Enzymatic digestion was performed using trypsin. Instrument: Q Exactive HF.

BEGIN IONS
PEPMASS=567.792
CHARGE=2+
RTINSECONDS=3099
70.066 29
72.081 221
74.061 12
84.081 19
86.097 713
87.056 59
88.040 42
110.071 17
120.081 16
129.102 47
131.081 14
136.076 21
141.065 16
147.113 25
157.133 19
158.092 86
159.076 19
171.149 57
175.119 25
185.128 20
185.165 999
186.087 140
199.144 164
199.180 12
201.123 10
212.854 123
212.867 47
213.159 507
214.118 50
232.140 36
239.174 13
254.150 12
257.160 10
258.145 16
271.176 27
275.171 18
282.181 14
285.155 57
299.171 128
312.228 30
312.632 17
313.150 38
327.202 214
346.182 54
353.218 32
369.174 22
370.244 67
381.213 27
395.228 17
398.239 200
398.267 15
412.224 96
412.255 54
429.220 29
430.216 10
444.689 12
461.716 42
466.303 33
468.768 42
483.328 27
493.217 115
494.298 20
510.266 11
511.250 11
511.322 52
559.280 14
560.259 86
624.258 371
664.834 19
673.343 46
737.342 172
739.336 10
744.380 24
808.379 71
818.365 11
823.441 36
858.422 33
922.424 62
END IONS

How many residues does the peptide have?
Its length is 10 residues.

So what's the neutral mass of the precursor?
1133.569 Da, obtained as 2 × (m/z − 1.00728).

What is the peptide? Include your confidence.
LVNALMM(ox)NGR [very strong]

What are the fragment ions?
y1 175.119, y2 232.140, y3 346.182, y4 493.217, y5 624.258, y5 2+ 312.632, y6 737.342, y6 2+ 369.174, y7 808.379, y8 922.424, y8 2+ 461.716, y9 2+ 511.250, b2 213.159, b3 327.202, b4 398.239, b5 511.322, y1-NH3 158.092, y4-CH4SO 429.220, y5-CH4SO 560.259, y6-CH4SO 673.343, y7-CH4SO 744.380, y8-CH4SO 858.422, b4-NH3 381.213, b5-NH3 494.298, a2 185.165, a4 370.244, a5 483.328, prec-NH3 2+ 559.280, AL-CO internal 157.133, AL internal 185.128, NA internal 186.087, VN internal 214.118, VNA internal 285.155, NAL internal 299.171, V immonium 72.081, L/I immonium 86.097, N immonium 87.056

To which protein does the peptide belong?
Small subunit ribosomal protein S5 (CNAG_01990, J9VZS2), residues 73 to 82.

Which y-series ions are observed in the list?
y1, y2, y3, y4, y5, y6, y7, y8 and y9.

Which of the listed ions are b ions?
b2, b3, b4 and b5.

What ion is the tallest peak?
The ion a2 accounts for m/z 185.165: the first 2 residues (LV), charge 1+, minus CO.